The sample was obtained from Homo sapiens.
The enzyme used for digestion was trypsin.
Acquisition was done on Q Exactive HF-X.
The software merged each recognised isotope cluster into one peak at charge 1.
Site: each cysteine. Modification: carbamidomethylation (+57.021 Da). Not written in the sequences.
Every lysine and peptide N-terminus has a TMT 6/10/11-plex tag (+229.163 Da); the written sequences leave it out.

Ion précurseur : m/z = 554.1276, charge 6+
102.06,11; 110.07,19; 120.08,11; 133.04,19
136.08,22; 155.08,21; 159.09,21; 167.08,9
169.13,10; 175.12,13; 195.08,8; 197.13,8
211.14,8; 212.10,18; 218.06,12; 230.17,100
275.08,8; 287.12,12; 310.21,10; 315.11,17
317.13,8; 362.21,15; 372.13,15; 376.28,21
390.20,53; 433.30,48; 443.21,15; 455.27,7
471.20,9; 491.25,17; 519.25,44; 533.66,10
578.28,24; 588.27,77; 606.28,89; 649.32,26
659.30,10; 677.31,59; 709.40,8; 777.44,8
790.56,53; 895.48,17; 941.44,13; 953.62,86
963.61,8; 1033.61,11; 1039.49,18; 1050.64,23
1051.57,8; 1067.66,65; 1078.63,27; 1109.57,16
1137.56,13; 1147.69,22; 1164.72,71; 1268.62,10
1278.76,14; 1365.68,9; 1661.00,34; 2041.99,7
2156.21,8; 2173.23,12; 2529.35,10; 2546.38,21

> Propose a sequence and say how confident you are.
CESAPGCGVWQRPVIDNPNYKGK (prob. 0.99)

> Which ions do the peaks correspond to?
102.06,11 imm E; 110.07,19 ?; 120.08,11 ?; 133.04,19 imm C(cam)
136.08,22 imm Y; 155.08,21 int. PG; 159.09,21 imm W; 167.08,9 ?
169.13,10 int. PV-CO; 175.12,13 ?; 195.08,8 ?; 197.13,8 int. PV
211.14,8 ?; 212.10,18 int. NP; 218.06,12 int. GC; 230.17,100 cleaved tag
275.08,8 int. GCG; 287.12,12 ?; 310.21,10 int. PVI; 315.11,17 int. PGC
317.13,8 int. CGV; 362.21,15 a(1); 372.13,15 int. PGCG; 376.28,21 y(1)
390.20,53 b(1); 433.30,48 y(2); 443.21,15 ?; 455.27,7 ?
471.20,9 int. PGCGV; 491.25,17 a(2); 519.25,44 b(2); 533.66,10 ?
578.28,24 a(3); 588.27,77 b(3)-H2O; 606.28,89 b(3); 649.32,26 a(4)
659.30,10 b(4)-H2O; 677.31,59 b(4); 709.40,8 ?; 777.44,8 ?
790.56,53 y(3); 895.48,17 ?; 941.44,13 ?; 953.62,86 y(4)
963.61,8 ?; 1033.61,11 ?; 1039.49,18 ?; 1050.64,23 y(5)-NH3
1051.57,8 ?; 1067.66,65 y(5); 1078.63,27 ?; 1109.57,16 ?
1137.56,13 ?; 1147.69,22 y(6)-NH3; 1164.72,71 y(6); 1268.62,10 ?
1278.76,14 y(7); 1365.68,9 ?; 1661.00,34 ?; 2041.99,7 b(16)
2156.21,8 y(14)-NH3; 2173.23,12 y(14); 2529.35,10 y(18)-NH3; 2546.38,21 y(18)